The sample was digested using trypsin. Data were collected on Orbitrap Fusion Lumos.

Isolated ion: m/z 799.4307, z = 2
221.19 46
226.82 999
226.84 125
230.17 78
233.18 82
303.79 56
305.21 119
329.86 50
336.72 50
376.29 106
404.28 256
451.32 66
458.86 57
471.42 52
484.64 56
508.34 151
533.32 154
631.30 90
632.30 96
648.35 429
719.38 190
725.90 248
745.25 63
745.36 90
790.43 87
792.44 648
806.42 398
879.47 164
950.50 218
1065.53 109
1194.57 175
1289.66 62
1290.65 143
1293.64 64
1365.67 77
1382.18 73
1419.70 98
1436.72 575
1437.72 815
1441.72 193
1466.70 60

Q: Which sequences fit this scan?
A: [+304.2071]-VEN[+0.9840]ASPK[+304.2071]DE
Certainty: very high, 99%
Could also be: -

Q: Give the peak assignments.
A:
* 305.21 = whole tag
* 376.29 = a1+
* 404.28 = b1+
* 533.32 = b2+
* 648.35 = b3+
* 719.38 = b4+
* 725.90 = b8++
* 790.43 = precursor-H2O++
* 792.44 = y4+
* 806.42 = b5+
* 879.47 = y5+
* 950.50 = y6+
* 1065.53 = y7+
* 1194.57 = y8+